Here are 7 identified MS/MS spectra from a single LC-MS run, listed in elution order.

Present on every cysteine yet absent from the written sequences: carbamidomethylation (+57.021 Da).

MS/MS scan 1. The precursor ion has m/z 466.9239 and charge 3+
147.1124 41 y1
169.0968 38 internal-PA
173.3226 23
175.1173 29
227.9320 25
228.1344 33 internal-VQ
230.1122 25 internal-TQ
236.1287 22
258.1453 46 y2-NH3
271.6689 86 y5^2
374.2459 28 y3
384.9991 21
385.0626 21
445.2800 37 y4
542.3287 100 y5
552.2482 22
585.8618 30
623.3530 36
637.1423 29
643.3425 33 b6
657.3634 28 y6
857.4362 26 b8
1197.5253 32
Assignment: IKTQGDVDPAVQK
Reliability: 99%
Chemical formula: C60H103N17O21 | Bonds covered: 6 of 12

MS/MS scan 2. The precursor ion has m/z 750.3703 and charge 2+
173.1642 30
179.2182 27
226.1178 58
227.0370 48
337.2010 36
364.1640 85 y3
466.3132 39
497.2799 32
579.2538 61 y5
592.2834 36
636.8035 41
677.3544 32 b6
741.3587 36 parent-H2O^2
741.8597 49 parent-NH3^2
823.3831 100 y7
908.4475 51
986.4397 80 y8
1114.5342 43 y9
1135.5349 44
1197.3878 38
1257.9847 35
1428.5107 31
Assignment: ISANKYMITNCGK
Reliability: 90%
Chemical formula: C63H106N18O20S2 | Bonds covered: 5 of 12

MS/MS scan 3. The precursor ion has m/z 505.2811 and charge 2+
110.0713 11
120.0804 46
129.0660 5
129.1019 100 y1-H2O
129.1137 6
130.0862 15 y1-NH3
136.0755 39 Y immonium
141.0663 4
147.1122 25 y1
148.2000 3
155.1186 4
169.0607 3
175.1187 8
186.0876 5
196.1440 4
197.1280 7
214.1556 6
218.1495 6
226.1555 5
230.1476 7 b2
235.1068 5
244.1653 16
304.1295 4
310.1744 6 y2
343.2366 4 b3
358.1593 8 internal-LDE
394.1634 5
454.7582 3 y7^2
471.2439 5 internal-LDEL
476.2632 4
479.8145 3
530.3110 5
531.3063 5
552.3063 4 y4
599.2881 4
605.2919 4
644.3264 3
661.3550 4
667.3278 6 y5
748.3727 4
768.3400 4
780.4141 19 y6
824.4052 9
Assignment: TKLDELYK
Reliability: 99%
Chemical formula: C46H76N10O15 | Bonds covered: 6 of 7

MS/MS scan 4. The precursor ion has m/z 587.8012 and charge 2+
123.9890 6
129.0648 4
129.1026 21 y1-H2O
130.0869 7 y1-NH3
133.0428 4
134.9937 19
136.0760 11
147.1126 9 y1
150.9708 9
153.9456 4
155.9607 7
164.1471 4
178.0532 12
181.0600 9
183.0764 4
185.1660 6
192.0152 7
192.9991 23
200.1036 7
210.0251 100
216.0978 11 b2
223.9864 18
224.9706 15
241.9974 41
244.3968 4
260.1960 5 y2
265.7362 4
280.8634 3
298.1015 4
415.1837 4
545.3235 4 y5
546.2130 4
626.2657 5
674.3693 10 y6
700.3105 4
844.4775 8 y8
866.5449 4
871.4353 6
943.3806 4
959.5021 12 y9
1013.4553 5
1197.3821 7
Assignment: SQDGIEADVIK
Reliability: 90%
Chemical formula: C49H83N13O20 | Bonds covered: 6 of 10

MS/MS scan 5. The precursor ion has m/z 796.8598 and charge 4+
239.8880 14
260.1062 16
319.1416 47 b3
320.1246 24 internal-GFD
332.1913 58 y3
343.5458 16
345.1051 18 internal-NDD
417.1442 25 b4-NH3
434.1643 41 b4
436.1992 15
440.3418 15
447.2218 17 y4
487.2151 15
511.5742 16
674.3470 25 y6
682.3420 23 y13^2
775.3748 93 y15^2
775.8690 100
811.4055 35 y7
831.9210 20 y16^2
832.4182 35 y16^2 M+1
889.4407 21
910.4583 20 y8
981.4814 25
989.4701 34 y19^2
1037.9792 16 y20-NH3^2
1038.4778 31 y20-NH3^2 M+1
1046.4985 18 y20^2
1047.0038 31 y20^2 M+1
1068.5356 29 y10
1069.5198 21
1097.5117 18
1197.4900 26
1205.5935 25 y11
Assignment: NGFDLNDDTTNSNNLGEGTHSAVHNLDGQK
Reliability: 90%
Chemical formula: C129H198N42O53 | Bonds covered: 14 of 29

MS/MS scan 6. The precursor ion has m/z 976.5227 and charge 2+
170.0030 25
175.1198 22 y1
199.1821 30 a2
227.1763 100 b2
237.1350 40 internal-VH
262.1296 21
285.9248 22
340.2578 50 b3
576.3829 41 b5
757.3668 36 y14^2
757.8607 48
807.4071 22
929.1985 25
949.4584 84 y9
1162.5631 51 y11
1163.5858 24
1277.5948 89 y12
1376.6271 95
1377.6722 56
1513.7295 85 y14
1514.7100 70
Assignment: ILIVHVDNVGSNQMASVR
Reliability: 90%
Chemical formula: C83H142N26O26S | Bonds covered: 8 of 17

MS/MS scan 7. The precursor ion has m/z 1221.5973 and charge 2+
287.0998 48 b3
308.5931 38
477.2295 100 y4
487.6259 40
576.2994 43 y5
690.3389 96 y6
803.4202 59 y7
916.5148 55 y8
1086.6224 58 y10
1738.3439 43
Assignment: NGDVNLNGNTNNEGLLINVDTNK
Reliability: 90%
Chemical formula: C99H164N32O40 | Bonds covered: 7 of 22

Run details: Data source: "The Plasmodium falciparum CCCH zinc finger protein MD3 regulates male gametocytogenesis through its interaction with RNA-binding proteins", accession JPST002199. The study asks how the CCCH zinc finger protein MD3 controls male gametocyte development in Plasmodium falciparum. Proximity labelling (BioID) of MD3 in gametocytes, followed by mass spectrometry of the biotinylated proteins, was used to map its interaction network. Sample conditions: organism: Plasmodium falciparum. Protease used: trypsin. Fragmentation was done with HCD.